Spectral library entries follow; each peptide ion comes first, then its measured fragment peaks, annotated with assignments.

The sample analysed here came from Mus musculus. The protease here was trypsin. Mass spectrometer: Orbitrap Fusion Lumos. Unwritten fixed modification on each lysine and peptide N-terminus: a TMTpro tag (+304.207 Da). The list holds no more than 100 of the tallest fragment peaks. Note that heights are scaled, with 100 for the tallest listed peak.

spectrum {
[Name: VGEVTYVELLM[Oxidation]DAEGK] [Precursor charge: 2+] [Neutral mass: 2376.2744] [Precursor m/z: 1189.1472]
136.075 <4> imm(Y)
141.721 <3>
167.191 <3>
178.303 <9>
179.169 <5>
212.969 <3>
230.157 <4>
230.169 <42>
248.192 <5>
263.068 <4> int. M[Oxidation]D
264.741 <3>
276.216 <5>
301.335 <3>
304.211 <3>
304.229 <6>
305.213 <50> tag ion
312.156 <4>
376.287 <50> a1+
386.730 <4>
388.286 <10>
392.181 <4> int. YVE
394.153 <3>
404.282 <100> b1+
404.313 <4>
409.854 <3>
427.279 <3>
430.173 <3>
451.319 <44> y1+
461.303 <23> b2+
493.226 <5> int. EVTY
507.336 <4>
508.340 <97> y2+
562.351 <24> a3+
590.346 <97> b3+
619.372 <7> y3-H2O+
633.390 <7>
637.382 <30> y3+
661.418 <18> a4+
689.413 <82> b4+
708.420 <82> y4+
708.492 <3>
746.438 <9>
751.362 <4>
760.354 <4>
762.463 <8> a5+
772.449 <18> b5-H2O+
777.442 <4>
790.388 <5>
790.461 <68> b5+
823.446 <42> y5+
879.465 <3>
905.476 <4>
906.483 <48> y6-CH4SO+
925.529 <21> a6+
935.513 <22> b6-H2O+
953.523 <58> b6+
970.483 <12> y6+
976.526 <4>
1019.567 <29> y7-CH4SO+
1024.594 <9> a7+
1052.593 <52> b7+
1083.565 <9> y7+
1132.649 <22> y8-CH4SO+
1153.651 <5>
1154.629 <5>
1157.141 <14> parent-CH4SO++
1181.635 <67> b8+
1196.645 <8> y8+
1244.690 <5>
1261.695 <23> y9-CH4SO+
1267.730 <8>
1277.715 <4>
1294.720 <49> b9+
1325.698 <9> y9+
1360.763 <7> y10-CH4SO+
1361.763 <19>
1380.812 <4>
1407.802 <19> b10+
1425.768 <9>
1491.852 <7>
1523.827 <5> y11-CH4SO+
1524.833 <13>
1525.815 <5>
1587.848 <4>
1605.859 <9> b12-CH4SO+
1606.867 <18>
1624.877 <4> y12-CH4SO+
1625.875 <15>
1670.868 <9> y12-H2O+
1677.900 <5>
1689.872 <7>
1724.940 <8>
1806.952 <6>
1910.997 <14>
1928.979 <4>
1974.990 <5>
2244.241 <4>
2296.274 <13>
2314.282 <99>
2360.262 <7>
}
Confidence: confident, 99%

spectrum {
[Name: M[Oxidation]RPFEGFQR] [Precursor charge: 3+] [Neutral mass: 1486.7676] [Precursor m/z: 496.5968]
110.071 <2>
112.087 <2> imm(R-NH3)
115.086 <1>
120.080 <3> imm(F)
136.071 <1>
156.076 <3>
158.092 <2> y1-NH3+
175.118 <9> y1+
217.133 <2>
221.091 <1>
230.170 <2>
235.118 <1>
245.674 <5>
253.129 <2>
264.166 <1>
269.124 <1>
276.216 <1>
286.150 <1> y2-NH3+
303.177 <1> y2+
305.214 <2> tag ion
310.150 <2>
344.692 <1> b3-NH3++
388.251 <1>
405.278 <3>
411.143 <1>
418.297 <3>
442.272 <2>
445.265 <1>
450.244 <1> y3+
459.262 <1>
463.282 <1>
474.928 <1>
507.266 <9> y4+
517.364 <1>
527.325 <5>
531.757 <1>
544.351 <4> b2-CH4SO+
591.321 <2> b2-NH3+
608.350 <2> b2+
618.299 <2> y5-H2O+
618.358 <2>
624.377 <2>
631.822 <11>
636.308 <6> y5+
657.368 <1>
662.849 <1>
675.379 <2>
734.461 <2>
771.442 <1>
783.375 <3> y6+
812.454 <1>
837.384 <1>
863.404 <1> y7-NH3+
878.412 <3>
880.427 <17> y7+
927.501 <3>
974.532 <2> b6-CH4SO+
1019.499 <1> y8-NH3+
1036.530 <3> y8+
1091.536 <2>
1093.608 <4>
1121.604 <4> b7-CH4SO+
1138.629 <2>
1185.602 <2> b7+
1221.665 <2>
1245.612 <3>
1249.651 <5>
1263.636 <23>
1291.632 <2>
1310.677 <4>
1326.640 <1>
1327.780 <1>
1331.793 <1>
1337.736 <1>
1363.732 <3>
1396.748 <8>
1423.772 <100>
1472.746 <3>
}
Confidence: confident, 99%